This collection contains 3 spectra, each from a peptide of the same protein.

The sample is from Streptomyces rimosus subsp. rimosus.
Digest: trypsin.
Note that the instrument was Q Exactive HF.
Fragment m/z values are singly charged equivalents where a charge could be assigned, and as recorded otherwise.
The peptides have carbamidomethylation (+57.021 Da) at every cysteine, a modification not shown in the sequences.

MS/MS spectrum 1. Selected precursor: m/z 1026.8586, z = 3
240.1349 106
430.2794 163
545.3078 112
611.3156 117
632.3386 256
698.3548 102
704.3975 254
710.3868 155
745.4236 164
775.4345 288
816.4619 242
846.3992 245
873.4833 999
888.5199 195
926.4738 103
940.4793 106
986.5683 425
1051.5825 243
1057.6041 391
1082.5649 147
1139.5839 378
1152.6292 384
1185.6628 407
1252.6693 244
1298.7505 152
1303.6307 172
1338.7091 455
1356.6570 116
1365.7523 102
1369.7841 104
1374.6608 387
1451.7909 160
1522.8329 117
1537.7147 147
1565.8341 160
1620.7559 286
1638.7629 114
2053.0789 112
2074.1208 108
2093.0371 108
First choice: ALSGPGQVTETFDAYTAAIQALGALSDAIAR (prob. 0.99)
Labelled peaks: 873.4833 -> y9+, 986.5683 -> y10+, 1185.6628 -> y12+, 1057.6041 -> y11+, 1374.6608 -> b14+, 1620.7559 -> b16-H2O+, 632.3386 -> y6+, 816.4619 -> y8+, 1303.6307 -> b13+, 745.4236 -> y7+, 430.2794 -> y4+, 710.3868 -> b8+, 1298.7505 -> y13+, 1537.7147 -> b15+, 611.3156 -> b7+, 1356.6570 -> b14-H2O+, 1638.7629 -> b16+, 545.3078 -> y5+, 2093.0371 -> b21+, 940.4793 -> b10+, 1369.7841 -> y14+

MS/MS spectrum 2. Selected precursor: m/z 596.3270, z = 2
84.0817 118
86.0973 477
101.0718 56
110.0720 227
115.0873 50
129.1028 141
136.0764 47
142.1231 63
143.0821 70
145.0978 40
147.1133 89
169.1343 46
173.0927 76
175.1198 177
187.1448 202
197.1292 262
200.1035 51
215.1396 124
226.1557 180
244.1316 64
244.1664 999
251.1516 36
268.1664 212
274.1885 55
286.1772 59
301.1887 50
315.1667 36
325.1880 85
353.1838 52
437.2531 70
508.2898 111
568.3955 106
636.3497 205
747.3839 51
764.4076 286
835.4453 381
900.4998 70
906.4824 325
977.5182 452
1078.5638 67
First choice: LTAAAQQAYVR (prob. 0.99)
Labelled peaks: 86.0973 -> imm L/I, 977.5182 -> y9+, 835.4453 -> y7+, 906.4824 -> y8+, 764.4076 -> y6+, 197.1292 -> b2-H2O+, 268.1664 -> b3-H2O+, 636.3497 -> y5+, 187.1448 -> a2+, 175.1198 -> y1+, 215.1396 -> b2+, 508.2898 -> y4+, 173.0927 -> TA internal, 437.2531 -> y3+, 143.0821 -> AA internal, 1078.5638 -> y10+, 244.1316 -> TAA internal, 286.1772 -> b3+, 101.0718 -> imm Q, 274.1885 -> y2+, 747.3839 -> y6-NH3+, 200.1035 -> AQ internal, 115.0873 -> AA-CO internal, 136.0764 -> imm Y, 145.0978 -> TA-CO internal, 315.1667 -> TAAA internal

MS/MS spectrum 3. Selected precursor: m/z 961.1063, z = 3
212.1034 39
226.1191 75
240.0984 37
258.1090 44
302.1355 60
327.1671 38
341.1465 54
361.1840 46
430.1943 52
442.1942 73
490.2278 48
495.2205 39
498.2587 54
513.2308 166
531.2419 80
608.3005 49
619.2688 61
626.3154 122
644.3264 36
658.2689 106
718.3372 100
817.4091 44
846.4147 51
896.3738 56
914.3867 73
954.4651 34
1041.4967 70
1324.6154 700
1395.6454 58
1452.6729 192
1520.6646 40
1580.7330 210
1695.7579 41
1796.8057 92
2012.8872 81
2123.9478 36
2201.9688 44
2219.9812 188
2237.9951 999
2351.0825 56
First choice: TAEQTIPQTDTDGAGAPGESHVVEEARD (prob. 0.99)
Labelled peaks: 2237.9951 -> y22+, 1324.6154 -> y12+, 1580.7330 -> y16+, 1452.6729 -> y14+, 2219.9812 -> y22-H2O+, 513.2308 -> b5-H2O+, 626.3154 -> b6-H2O+, 658.2689 -> PQTDTD internal, 718.3372 -> y6+, 1796.8057 -> y18+, 2012.8872 -> y20+, 531.2419 -> b5+, 226.1191 -> PQ internal, 442.1942 -> PQTD internal, 1041.4967 -> y9+, 619.2688 -> y5+, 302.1355 -> b3+, 1395.6454 -> y13+, 2351.0825 -> y23+, 430.1943 -> b4+, 490.2278 -> y4+, 361.1840 -> y3+, 258.1090 -> EQ internal, 817.4091 -> y7+, 1695.7579 -> y17+, 327.1671 -> PQT internal, 240.0984 -> EQ-H2O internal, 644.3264 -> b6+, 954.4651 -> y8+

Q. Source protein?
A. histidine kinase (SRIMR7_12860, A0ABY3YZW9).

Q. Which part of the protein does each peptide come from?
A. ALSGPGQVTETFDAYTAAIQALGALSDAIAR (200-230), LTAAAQQAYVR (276-286), TAEQTIPQTDTDGAGAPGESHVVEEARD (926-953).

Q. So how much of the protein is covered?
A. Coverage = 70/953 residues = 7%.